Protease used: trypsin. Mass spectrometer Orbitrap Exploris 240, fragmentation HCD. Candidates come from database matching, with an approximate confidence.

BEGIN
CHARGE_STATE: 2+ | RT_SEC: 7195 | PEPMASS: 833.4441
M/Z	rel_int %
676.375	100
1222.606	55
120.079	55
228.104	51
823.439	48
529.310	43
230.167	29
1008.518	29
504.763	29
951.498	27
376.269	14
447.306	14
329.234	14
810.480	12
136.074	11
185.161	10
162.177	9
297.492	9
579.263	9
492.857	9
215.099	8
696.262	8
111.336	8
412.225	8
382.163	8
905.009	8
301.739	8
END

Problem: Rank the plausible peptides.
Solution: (+229.16)-VAEFFQGVDVIVN
Posterior probability: 99%

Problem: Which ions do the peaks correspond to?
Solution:
120.08,immonium F
215.10,y2-NH3
230.17,whole tag
329.23,b1
529.31,b3
676.38,b4
823.44,b5
951.50,b6
1008.52,b7
1222.61,b9